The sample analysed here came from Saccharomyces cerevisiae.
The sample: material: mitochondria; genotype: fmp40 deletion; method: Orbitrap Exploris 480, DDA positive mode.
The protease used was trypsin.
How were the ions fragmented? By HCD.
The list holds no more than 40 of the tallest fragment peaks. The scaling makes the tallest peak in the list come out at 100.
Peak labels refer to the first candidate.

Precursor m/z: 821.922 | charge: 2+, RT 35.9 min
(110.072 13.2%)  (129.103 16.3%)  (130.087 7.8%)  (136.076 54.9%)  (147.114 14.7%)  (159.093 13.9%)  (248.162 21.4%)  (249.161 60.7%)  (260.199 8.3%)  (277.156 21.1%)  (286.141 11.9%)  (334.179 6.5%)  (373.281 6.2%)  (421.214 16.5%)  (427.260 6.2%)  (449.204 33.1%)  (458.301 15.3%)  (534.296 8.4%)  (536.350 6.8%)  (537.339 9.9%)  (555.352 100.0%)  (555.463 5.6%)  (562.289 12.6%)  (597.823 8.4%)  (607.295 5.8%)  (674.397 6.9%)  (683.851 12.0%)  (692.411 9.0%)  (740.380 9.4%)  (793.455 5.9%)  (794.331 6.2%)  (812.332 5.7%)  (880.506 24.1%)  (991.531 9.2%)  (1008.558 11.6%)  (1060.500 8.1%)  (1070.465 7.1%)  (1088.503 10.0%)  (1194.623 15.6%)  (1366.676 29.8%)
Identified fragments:
  147.114 y1
  248.162 y2
  458.301 y4
  555.352 y5
  692.411 y6
  793.455 y7
  1008.558 y9
  1194.623 y10
  597.823 y10++
  1366.676 y12
  683.851 y12++
  740.380 y13++
  277.156 b2
  334.179 b3
  449.204 b4
  129.103 y1-H2O
  130.087 y1-NH3
  537.339 y5-H2O
  674.397 y6-H2O
  991.531 y9-NH3
  1070.465 b9-H2O
  249.161 a2
  286.141 LGD internal
  110.072 imm(H)
  136.076 imm(Y)
  159.093 imm(W)
Sequence: YLGDWQSTHPPITK
Probability: 0.99
Chemical formula: C76H111N19O22 | Intensity explained: 80% | Bonds covered: 11 of 13 | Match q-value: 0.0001 | Source protein: Mitochondrial-processing peptidase subunit alpha (MAS2, P11914) | Order not shown by the fragments: Q6-S7, P11-I12